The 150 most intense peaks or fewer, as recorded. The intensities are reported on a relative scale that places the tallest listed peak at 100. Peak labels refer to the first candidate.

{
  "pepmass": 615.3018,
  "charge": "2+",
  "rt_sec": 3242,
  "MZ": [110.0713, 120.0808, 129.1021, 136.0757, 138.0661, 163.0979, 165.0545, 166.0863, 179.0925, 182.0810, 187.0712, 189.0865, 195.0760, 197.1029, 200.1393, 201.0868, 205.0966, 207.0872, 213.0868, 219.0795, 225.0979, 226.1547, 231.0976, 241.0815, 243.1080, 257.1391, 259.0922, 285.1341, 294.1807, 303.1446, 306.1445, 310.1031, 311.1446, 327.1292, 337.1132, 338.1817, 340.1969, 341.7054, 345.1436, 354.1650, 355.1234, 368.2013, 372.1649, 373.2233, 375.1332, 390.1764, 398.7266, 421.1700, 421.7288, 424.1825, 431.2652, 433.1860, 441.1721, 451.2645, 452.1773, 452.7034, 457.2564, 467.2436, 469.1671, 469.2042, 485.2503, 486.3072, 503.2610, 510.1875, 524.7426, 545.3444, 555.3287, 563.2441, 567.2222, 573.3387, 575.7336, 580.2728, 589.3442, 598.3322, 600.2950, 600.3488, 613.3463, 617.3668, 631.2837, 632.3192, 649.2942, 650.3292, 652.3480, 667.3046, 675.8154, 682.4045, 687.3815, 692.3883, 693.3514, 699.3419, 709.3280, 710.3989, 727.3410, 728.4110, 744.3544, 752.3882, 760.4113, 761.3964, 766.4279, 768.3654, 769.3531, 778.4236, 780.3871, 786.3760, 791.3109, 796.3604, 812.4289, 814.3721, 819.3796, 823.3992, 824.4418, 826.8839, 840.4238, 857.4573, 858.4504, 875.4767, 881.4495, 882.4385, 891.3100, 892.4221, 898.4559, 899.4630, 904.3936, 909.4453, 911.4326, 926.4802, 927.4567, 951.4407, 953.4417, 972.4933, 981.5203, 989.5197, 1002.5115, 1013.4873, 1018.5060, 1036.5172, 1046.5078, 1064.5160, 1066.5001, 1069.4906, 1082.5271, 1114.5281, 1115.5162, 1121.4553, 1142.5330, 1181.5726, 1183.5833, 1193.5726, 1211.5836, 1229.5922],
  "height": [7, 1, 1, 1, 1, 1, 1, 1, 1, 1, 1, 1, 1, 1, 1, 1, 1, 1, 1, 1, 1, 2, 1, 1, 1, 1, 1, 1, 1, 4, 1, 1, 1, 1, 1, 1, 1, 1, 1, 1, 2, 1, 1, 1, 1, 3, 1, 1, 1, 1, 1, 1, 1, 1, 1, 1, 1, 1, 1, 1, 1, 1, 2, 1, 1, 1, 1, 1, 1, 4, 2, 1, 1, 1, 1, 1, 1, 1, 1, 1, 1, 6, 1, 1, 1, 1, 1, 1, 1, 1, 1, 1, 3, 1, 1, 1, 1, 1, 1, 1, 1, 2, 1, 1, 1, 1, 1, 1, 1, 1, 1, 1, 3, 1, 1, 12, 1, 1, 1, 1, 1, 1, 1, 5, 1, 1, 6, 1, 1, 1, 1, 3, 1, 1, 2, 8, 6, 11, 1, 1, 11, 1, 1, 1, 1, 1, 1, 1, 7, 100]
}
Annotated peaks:
166.0863  y1 +F
303.1446  y2 +H
390.1764  y3 +S
503.2610  y4 +L
650.3292  y5 +F
778.4236  y6 +K
875.4767  y7 +P
989.5197  y8 +N
241.0815  b2 +(-17.03)-QE
355.1234  b3 +N
452.1773  b4 +P
580.2728  b5 +K
727.3410  b6 +F
840.4238  b7 +L
927.4567  b8 +S
1064.5160  b9 +H
285.1341  y2-H2O
372.1649  y3-H2O
485.2503  y4-H2O
632.3192  y5-H2O
760.4113  y6-H2O
761.3964  y6-NH3
972.4933  y8-NH3
337.1132  b3-H2O
563.2441  b5-NH3
709.3280  b6-H2O
823.3992  b7-NH3
909.4453  b8-H2O
1046.5078  b9-H2O
213.0868  a2
327.1292  a3
424.1825  a4
699.3419  a6
812.4289  a7
899.4630  a8
1036.5172  a9
1229.5922  prec
338.1817  internal-LSH
340.1969  internal-NPK
373.2233  internal-PKF
486.3072  internal-PKFL
573.3387  internal-PKFLS
710.3989  internal-PKFLSH
110.0713  H immonium
120.0808  F immonium
First choice: (-17.03)-QENPKFLSHF
Match probability: 0.99
Could also be: none
Mods: cyclisation to pyroglutamate on the N-terminus; Chemical formula: C58H80N14O16; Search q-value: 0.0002; Measured neutral mass: 1228.589 Da

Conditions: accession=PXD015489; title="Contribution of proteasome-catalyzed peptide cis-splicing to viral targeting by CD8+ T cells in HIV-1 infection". The sample material stems from Homo sapiens. No enzymatic digestion preceded the measurement of these peptides. The instrument in this experiment was Orbitrap Fusion Lumos.